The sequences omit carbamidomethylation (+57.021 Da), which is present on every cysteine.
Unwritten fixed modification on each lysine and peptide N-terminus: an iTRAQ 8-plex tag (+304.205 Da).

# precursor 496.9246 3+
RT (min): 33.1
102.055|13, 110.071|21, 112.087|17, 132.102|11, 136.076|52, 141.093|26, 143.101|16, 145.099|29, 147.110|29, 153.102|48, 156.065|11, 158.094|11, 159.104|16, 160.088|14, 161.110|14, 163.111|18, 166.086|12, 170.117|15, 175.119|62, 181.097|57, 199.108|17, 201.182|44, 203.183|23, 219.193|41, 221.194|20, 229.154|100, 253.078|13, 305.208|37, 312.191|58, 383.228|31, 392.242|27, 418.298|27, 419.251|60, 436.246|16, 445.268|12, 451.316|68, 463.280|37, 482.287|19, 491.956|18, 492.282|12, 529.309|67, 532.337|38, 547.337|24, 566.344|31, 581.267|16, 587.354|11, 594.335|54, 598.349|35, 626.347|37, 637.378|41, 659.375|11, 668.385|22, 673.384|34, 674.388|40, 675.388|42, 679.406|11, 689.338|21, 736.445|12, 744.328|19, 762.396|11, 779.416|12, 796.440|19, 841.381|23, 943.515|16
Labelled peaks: 175.119 y1 +R, 581.267 y4 +ENY, 744.328 y5 +Y, 841.381 y6 +P, 418.298 b1 +I, 547.337 b2 +E, 158.094 y1-17, 102.055 imm. E, 112.087 imm. R-17, 136.076 imm. Y
Peptide: IETPYENYR
Probability correct: 0.90
Mods: only the fixed ones
Error: -2.9 ppm
Bonds covered: 6 of 8
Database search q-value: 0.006

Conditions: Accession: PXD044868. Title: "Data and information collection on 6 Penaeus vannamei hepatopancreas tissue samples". The biological material was derived from Penaeus vannamei. Protein digestion was performed with trypsin. The experiment used Q Exactive HF as its mass spectrometer.